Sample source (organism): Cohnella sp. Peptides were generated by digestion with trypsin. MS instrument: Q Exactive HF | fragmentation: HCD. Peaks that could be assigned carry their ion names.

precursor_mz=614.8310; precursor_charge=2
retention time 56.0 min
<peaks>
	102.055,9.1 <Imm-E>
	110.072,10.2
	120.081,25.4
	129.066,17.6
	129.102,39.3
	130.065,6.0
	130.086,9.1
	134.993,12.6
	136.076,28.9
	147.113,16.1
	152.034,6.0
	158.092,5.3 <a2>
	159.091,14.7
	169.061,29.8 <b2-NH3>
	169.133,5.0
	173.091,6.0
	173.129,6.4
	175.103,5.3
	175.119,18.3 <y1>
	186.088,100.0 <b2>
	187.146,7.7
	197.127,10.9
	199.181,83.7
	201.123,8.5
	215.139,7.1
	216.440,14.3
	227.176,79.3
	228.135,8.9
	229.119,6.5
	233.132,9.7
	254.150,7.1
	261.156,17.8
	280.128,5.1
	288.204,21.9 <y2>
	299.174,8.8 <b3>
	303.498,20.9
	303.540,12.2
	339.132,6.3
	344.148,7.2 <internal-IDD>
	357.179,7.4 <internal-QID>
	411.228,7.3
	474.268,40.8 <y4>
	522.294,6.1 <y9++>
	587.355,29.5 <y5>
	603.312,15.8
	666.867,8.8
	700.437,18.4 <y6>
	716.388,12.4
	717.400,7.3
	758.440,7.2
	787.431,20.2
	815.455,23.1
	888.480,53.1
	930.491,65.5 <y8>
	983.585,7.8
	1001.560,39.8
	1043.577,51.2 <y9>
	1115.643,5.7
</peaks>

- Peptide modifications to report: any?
  No modifications to list.

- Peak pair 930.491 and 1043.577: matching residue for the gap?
  The match is leucine or isoleucine (L/I): gap 113.086, residue mass 113.084.

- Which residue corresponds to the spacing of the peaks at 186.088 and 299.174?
  Between the peaks lies a gap of 113.086, matching leucine or isoleucine (L/I), for which the residue mass is 113.084.

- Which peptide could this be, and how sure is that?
  GQIDDLLGEIR - 99%